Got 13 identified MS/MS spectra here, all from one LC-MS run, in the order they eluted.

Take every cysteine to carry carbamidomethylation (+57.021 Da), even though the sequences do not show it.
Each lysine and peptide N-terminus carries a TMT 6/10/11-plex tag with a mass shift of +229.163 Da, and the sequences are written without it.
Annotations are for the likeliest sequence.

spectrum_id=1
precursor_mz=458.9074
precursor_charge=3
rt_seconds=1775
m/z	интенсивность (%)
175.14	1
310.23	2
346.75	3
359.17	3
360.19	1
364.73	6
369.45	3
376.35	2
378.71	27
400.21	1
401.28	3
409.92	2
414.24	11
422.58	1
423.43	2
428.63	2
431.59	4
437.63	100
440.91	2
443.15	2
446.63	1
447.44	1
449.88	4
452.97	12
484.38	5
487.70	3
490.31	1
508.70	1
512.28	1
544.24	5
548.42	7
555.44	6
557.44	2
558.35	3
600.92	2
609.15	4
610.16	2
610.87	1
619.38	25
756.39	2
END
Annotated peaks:
mz,ion
378.71,b_4++ or y_6++
619.38,y_5 or b_3
452.97,prec-H2O+++
414.24,b_5++
548.42,y_4
544.24,b_7++
487.70,b_6++
401.28,y_3
359.17,b_1
600.92,b_8++
First choice: EMEHAM[Oxidation]LIR
ID confidence: almost certain, 99%

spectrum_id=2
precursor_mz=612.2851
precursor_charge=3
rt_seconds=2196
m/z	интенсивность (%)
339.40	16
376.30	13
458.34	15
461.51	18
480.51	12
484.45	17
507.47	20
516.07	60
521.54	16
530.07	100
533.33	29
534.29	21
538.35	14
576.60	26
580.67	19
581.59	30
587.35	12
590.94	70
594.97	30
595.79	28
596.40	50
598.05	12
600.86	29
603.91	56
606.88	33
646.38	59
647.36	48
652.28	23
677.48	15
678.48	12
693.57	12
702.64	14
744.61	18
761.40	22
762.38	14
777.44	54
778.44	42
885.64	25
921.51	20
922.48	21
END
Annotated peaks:
mz,ion
530.07,b_7++
646.38,y_5
777.44,y_6
594.97,y_9++
533.33,y_4
761.40,b_5
921.51,b_6
461.51,b_6++
702.64,b_10++
693.57,b_10-H2O++
First choice: GSCLNCHMLTCPR
ID confidence: almost certain, 99%

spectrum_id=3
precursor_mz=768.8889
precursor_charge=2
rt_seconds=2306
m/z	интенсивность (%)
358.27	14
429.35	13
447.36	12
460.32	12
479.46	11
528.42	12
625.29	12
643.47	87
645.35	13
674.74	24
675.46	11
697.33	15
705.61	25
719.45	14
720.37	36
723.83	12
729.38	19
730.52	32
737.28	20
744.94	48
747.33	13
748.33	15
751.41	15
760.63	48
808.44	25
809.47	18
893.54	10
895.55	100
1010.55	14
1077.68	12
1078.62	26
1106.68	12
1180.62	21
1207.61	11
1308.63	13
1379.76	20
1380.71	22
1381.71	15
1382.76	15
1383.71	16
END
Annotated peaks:
mz,ion
808.44,b_5
729.38,y_6
645.35,b_4
1077.68,y_9
460.32,b_2
First choice: TEGQYPSICPR
ID confidence: highly likely, 90%

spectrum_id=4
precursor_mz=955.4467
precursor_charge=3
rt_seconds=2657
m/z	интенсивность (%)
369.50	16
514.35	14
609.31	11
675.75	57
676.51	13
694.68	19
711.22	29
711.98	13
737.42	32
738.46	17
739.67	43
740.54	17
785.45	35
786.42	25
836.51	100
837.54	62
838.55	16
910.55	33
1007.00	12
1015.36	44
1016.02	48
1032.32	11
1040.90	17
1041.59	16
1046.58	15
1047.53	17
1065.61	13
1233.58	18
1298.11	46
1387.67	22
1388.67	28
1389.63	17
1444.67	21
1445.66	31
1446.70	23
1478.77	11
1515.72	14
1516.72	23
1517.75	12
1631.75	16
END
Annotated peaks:
mz,ion
836.51,b_6
837.54,b_6 isotope
675.75,b_11++
1015.36,y_19++
739.67,b_13++
785.45,y_7
737.42,b_5
711.22,b_12++
1387.67,y_12
1444.67,y_13
694.68,y_12++
738.46,b_5 isotope
1040.90,b_18++
369.50,b_5++
1046.58,y_9
1515.72,y_14
First choice: ESPGHVPSTLDAGPEDTCPSAEEPR
ID confidence: highly likely, 90%

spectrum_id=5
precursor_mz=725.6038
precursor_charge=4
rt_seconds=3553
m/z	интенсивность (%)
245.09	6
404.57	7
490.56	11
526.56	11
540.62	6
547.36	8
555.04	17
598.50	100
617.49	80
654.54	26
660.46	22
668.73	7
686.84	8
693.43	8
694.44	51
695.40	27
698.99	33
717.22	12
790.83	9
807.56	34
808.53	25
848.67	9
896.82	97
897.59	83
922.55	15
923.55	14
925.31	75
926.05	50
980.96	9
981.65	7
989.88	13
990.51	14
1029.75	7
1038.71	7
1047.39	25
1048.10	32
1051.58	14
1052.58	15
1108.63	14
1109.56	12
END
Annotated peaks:
mz,ion
896.82,y_15++
925.31,y_16++
694.44,b_4
807.56,b_5
695.40,b_4 isotope
1047.39,y_18++
555.04,b_8++
922.55,b_6
1051.58,b_7
1108.63,b_8
989.88,y_17++
1109.56,b_8 isotope
490.56,y_8++
526.56,b_7++
790.83,y_13++
547.36,b_3
668.73,y_11++
First choice: ESTFLDEGPDDEQEVPLREHATR
ID confidence: highly likely, 90%

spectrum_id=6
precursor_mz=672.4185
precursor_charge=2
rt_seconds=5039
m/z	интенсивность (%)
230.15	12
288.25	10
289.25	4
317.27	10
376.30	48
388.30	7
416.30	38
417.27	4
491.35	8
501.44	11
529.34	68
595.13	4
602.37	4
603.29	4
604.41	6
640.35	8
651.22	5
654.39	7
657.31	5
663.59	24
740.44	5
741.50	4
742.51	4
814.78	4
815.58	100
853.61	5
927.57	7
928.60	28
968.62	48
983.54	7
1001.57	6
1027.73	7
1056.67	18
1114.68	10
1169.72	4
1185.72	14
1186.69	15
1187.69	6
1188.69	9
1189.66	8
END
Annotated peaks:
mz,ion
815.58,y_5
529.34,b_3
376.30,y_1
968.62,b_7
416.30,b_2
928.60,y_6
663.59,prec-H2O++
501.44,a_3
317.27,b_1
491.35,y_2
1027.73,y_7
388.30,a_2
604.41,y_3
740.44,b_5
853.61,b_6
417.27,b_2 isotope
First choice: SVIPNIDK
ID confidence: almost certain, 99%

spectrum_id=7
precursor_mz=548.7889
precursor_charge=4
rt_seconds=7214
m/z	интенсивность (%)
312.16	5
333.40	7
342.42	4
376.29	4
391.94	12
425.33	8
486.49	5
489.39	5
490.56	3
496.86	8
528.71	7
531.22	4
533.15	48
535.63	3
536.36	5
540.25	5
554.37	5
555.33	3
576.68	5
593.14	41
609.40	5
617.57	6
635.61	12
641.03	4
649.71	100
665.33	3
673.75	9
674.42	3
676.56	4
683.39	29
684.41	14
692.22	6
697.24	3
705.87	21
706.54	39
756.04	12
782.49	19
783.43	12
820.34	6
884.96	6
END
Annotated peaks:
mz,ion
649.71,b_9++
593.14,b_8++
683.39,y_5
705.87,b_10++
782.49,y_6
684.41,y_5 isotope
391.94,y_6++
673.75,b_15+++
425.33,y_3
312.16,y_2
554.37,y_4
First choice: M[Oxidation]NVDHEVNLLVEEIHR
ID confidence: almost certain, 99%

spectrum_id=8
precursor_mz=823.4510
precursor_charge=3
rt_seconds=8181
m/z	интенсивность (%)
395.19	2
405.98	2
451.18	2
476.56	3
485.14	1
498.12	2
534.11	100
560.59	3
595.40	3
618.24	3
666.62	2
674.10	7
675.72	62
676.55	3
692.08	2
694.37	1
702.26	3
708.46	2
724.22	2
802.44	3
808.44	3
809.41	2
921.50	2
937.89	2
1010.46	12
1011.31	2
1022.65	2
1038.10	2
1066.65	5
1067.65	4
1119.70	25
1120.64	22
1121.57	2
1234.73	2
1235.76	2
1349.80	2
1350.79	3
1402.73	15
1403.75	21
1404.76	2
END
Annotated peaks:
mz,ion
534.11,b_7++
675.72,b_10++
1119.70,y_10
1120.64,y_10 isotope
1402.73,y_13
1066.65,b_7
1067.65,b_7 isotope
560.59,y_10++
476.56,b_6++
808.44,y_7
1349.80,b_10
395.19,y_3
809.41,y_7 isotope
921.50,y_8
694.37,y_6
First choice: ERPIILDPADPTLNVAEGYR
ID confidence: almost certain, 99%

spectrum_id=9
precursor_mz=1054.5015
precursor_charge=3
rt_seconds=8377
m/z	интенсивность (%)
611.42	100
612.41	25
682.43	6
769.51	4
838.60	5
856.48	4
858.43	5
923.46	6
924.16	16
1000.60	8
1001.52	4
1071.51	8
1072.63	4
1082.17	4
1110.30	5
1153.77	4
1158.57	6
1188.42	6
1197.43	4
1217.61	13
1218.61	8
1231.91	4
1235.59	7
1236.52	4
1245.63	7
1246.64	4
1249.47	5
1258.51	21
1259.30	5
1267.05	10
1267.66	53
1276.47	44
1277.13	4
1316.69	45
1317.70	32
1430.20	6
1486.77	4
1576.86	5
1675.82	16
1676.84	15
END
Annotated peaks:
mz,ion
611.42,y_5
1316.69,b_11
1276.47,b_24++
1317.70,b_11 isotope
612.41,y_5 isotope
1675.82,b_14
1676.84,b_14 isotope
1217.61,a_10
1267.05,b_24-H2O++
1000.60,y_10
1071.51,b_8
1245.63,b_10
1158.57,b_9
682.43,y_6
923.46,y_18++
1576.86,b_13
1110.30,b_20++
856.48,y_8
1246.64,b_10 isotope
769.51,y_7
1001.52,y_10 isotope
1486.77,y_15
First choice: DNFGSSSFSSAPYVSNDGLGSSSAPPLER
ID confidence: highly likely, 90%

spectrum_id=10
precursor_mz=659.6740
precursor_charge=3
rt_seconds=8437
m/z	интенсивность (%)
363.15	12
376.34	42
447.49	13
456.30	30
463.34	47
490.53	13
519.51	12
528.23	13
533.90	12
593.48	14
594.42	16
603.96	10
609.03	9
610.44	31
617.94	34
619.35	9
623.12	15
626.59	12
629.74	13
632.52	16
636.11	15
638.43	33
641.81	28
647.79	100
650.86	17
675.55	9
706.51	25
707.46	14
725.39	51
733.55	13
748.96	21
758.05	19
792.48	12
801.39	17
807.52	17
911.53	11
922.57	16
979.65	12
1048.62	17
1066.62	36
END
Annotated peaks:
mz,ion
725.39,y_4
463.34,y_2
376.34,y_1
1066.62,b_8
617.94,b_9-H2O++
610.44,y_3
456.30,y_5++
706.51,b_4
758.05,b_11++
801.39,b_12++
1048.62,b_8-H2O
807.52,b_5
922.57,b_6
593.48,b_3
528.23,y_7++
490.53,b_7++
979.65,b_7
533.90,b_8++
911.53,y_5
675.55,b_10-H2O++
First choice: YSLLTDGSWDM[Oxidation]SK
ID confidence: almost certain, 99%

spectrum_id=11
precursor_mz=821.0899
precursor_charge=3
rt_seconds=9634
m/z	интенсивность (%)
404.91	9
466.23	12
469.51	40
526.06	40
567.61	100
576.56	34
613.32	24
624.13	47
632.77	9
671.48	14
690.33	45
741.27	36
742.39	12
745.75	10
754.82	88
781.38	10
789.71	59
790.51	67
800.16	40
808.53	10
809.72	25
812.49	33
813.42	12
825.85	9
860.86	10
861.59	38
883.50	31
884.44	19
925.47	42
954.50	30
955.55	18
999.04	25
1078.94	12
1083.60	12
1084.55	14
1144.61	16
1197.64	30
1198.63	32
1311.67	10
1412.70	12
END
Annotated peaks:
mz,ion
754.82,b_11++
624.13,b_9-H2O++
690.33,b_10++
925.47,b_15++
469.51,b_6++
526.06,b_7++
741.27,y_5
576.56,b_8++
812.49,y_6
883.50,y_7
954.50,y_8
1197.64,y_10
613.32,y_4
884.44,y_7 isotope
955.55,y_8 isotope
671.48,b_4
813.42,y_6 isotope
742.39,y_5 isotope
1083.60,y_9
466.23,y_3
1078.94,b_17++
745.75,b_11-H2O++
808.53,b_5
860.86,b_14++
404.91,b_5++
632.77,b_9++
825.85,b_13++
First choice: QLSLHELTINEAAAQFCMR
ID confidence: almost certain, 99%

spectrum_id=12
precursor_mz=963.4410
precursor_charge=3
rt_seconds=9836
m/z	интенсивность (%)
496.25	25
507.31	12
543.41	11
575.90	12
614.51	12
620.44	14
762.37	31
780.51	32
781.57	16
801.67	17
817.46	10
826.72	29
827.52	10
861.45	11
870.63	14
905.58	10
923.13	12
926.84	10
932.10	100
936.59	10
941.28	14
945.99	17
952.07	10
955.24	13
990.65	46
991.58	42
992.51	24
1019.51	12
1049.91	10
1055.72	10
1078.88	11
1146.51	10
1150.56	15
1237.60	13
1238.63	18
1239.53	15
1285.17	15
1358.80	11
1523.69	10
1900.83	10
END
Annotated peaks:
mz,ion
990.65,y_8
780.51,y_6
826.72,b_14++
781.57,y_6 isotope
1150.56,y_9
620.44,y_5
1237.60,y_10
507.31,y_4
614.51,b_4
1019.51,b_8
575.90,y_9++
543.41,b_3
817.46,b_14-H2O++
905.58,b_7
First choice: LEAAGSFNSDDDAESCPICLNAFR
ID confidence: highly likely, 90%

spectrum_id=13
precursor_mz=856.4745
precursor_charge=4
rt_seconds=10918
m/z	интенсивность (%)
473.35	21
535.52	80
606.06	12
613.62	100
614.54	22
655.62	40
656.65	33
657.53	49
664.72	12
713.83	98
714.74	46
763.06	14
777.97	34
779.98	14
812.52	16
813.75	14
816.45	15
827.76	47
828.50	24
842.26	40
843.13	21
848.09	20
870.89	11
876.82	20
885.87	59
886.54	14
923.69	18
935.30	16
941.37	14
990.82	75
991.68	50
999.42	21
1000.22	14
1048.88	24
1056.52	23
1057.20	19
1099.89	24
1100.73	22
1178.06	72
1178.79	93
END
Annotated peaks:
mz,ion
613.62,y_9++
535.52,y_8++
1178.06,b_20++
885.87,y_15++
842.26,y_14++
1099.89,b_19++
1048.88,y_18++
1056.52,b_18++
473.35,y_2
999.42,y_17++ or b_17++
935.30,y_16++
816.45,b_5
763.06,y_12++
870.89,b_14++
First choice: ILCEAPVESVVQVSGTVISRPAGQENPK
ID confidence: highly likely, 90%

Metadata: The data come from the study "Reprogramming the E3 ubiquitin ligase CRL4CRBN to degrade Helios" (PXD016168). Sample from Homo sapiens. Sample conditions: run type: fraction series; strain: Jurkat; material: cells; health: T-cell acute lymphoblastic leukemia cell line; time: 4 hours; tmt channels: vehicle (DMSO) x3, ALV1 1 µM, ALV2 1 µM; fraction: 11. Digestion: trypsin. MS instrument: Orbitrap Fusion Lumos | fragmentation: CID. Fragment masses are of low resolution, good to about 0.5 m/z.